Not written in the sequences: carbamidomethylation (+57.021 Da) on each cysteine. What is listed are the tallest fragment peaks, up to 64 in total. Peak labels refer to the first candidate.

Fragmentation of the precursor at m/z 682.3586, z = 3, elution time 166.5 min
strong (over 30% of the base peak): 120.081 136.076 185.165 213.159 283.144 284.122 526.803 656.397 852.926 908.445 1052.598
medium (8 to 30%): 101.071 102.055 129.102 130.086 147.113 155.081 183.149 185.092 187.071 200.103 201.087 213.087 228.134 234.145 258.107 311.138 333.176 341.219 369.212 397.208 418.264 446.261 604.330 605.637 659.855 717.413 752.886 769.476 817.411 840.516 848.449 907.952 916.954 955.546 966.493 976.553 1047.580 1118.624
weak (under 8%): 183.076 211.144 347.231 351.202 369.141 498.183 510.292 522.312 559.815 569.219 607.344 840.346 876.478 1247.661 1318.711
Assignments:
y1 +K 147.11
y2 +S 234.15
y3 +L 347.23
y4 +A 418.26
y6 +GE 604.33
y7 +L 717.41
y8 +M 848.45
y9 +K 976.55
y10 +A 1047.58
y11 +A 1118.62
y11^2 559.82
y12 +E 1247.66
y13 +A 1318.71
y13^2 659.86
y15^2 +GE 752.89
y16^2 +E 817.41
y17^2 +A 852.93
y18^2 +Q 916.95
y19^2 +V 966.49
b2 +IV 213.16
b3 +Q 341.22
y1-18 129.10
y1-17 130.09
y18-18^2 907.95
y18-17^2 908.45
a2 185.17
internal-AEG 258.11
Q immonium 101.07
E immonium 102.06
Suggested sequence: IVQAEGEAEAAKMLGEALSK, 99%
Monoisotopic mass: 2044.0511 Da
Precursor mass error: +1.4 ppm
Backbone bonds with an ion: 17 of 19

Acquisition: Species sampled: Homo sapiens. The sample: method: Q Exactive, LC-MS/MS. The protein sample was treated with trypsin for digestion. The spectra were recorded with HCD fragmentation.